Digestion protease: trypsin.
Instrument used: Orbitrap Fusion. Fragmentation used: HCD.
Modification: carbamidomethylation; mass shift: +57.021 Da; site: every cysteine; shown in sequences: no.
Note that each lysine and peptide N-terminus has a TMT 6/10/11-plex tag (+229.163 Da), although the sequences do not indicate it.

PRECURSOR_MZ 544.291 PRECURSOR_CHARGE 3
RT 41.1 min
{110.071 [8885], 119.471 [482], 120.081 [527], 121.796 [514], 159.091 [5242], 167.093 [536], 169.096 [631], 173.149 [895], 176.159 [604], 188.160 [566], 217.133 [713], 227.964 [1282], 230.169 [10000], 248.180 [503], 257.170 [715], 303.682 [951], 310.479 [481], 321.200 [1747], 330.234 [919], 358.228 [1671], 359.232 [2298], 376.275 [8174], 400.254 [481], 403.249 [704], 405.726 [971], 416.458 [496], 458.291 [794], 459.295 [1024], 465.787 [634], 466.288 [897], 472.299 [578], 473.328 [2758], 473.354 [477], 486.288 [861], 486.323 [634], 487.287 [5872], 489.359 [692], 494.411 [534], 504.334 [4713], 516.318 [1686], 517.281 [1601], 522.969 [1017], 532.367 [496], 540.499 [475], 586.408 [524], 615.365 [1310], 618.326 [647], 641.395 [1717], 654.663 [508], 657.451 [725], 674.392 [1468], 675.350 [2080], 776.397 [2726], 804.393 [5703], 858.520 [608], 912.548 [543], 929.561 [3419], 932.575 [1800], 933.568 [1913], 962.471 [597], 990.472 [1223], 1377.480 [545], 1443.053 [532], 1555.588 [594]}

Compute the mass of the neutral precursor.
From (m/z − 1.00728) × 3 we get 1629.851 Da.

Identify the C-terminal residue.
Lysine, i.e. K.

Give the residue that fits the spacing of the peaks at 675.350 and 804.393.
Gap: 129.043 | Match: glutamate (E) | Residue mass: 129.043

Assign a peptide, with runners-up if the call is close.
SAETGEWHQK, 0.99

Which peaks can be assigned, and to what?
230.169 = intact tag, 110.071 = immonium H, 376.275 = y1+, 804.393 = b6+, 159.091 = immonium W, 504.334 = y2+, 776.397 = a6+, 675.350 = b5+, 321.200 = y3++, 641.395 = y3+, 517.281 = b3+, 990.472 = b7+, 405.726 = y4-NH3++, 618.326 = b4+, 486.323 = y2-H2O+, 962.471 = a7+

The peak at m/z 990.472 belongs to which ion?
The annotation at m/z 990.472 is b7+, which stands for the first 7 residues (SAETGEW), charge 1+.

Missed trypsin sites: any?
No site was missed.